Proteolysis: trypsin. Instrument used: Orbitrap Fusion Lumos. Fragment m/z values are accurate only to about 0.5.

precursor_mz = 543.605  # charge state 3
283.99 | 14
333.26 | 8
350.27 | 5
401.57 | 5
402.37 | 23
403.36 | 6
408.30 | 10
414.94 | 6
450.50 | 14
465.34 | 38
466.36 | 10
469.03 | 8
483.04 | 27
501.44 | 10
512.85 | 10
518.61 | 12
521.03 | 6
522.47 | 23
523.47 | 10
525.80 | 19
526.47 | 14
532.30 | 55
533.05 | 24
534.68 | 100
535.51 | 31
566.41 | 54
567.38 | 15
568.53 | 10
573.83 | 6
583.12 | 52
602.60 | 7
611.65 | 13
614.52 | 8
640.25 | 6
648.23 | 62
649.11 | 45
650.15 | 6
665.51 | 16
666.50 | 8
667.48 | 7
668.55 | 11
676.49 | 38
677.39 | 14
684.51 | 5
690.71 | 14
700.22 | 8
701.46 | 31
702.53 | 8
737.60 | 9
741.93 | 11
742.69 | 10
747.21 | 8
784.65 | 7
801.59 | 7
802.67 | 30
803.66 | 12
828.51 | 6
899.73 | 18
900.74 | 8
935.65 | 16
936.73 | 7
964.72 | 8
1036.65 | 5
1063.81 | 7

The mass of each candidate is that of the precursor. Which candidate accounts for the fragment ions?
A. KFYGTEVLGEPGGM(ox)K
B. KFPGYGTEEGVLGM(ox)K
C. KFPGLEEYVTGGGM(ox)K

Best fit: C

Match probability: 99%
What each peak is:
m/z 532.30: b9^2
m/z 566.41: y6
m/z 583.12: b10^2
m/z 465.34: y5
m/z 483.04: b8^2
m/z 402.37: a4
m/z 665.51: y7
m/z 567.38: y6 isotope
m/z 526.47: b5-NH3
m/z 283.99: y6^2
m/z 611.65: b11^2
m/z 668.55: b13^2 or y13-H2O^2
m/z 741.93: b14^2 or y14-H2O^2
m/z 466.36: y5 isotope
m/z 408.30: y4
m/z 333.26: y7^2 or y3-H2O
m/z 666.50: y7 isotope
m/z 964.72: b8
m/z 801.59: b7
m/z 602.60: b11-H2O^2
m/z 1063.81: b9
m/z 828.51: y8
m/z 640.25: b12^2
m/z 414.94: y8^2
m/z 401.57: b7^2